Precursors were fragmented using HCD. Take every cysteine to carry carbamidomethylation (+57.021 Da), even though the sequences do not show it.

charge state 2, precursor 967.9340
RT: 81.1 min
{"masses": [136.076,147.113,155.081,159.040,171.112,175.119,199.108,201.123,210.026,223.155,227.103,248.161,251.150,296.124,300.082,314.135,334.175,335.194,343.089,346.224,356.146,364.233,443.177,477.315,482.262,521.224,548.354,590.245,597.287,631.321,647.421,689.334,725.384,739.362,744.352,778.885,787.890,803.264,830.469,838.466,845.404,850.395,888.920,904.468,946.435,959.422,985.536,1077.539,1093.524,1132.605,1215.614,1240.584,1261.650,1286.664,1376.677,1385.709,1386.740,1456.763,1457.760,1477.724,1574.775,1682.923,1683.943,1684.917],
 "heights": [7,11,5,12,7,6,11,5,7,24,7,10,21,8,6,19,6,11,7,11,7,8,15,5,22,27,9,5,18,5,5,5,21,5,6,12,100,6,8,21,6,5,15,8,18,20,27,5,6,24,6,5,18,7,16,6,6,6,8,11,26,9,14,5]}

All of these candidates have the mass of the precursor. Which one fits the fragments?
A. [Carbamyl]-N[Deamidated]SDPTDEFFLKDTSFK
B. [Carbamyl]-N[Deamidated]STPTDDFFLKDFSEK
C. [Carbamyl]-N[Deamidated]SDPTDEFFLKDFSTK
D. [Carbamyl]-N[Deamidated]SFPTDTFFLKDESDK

Candidate C, [Carbamyl]-N[Deamidated]SDPTDEFFLKDFSTK. How many b and y ions does each candidate match? 18 for A, 4 for B, 20 for C and 4 for D.

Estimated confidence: 99%
Peak identities: 147.113: y1; 159.040: b1; 171.112: int(PT-CO); 199.108: int(PT); 248.161: y2; 296.124: int(DPT-H2O); 314.135: int(DPT); 335.194: y3; 343.089: b3-H2O; 443.177: int(PTDE); 482.262: y4; 590.245: int(PTDEF); 597.287: y5; 631.321: y10++; 725.384: y6; 739.362: y12++; 778.885: y13-H2O++; 787.890: y13++; 803.264: b7; 838.466: y7; 845.404: y14++; 888.920: y15++; 959.422: precursor-NH3++; 985.536: y8; 1132.605: y9; 1261.650: y10; 1376.677: y11; 1477.724: y12; 1574.775: y13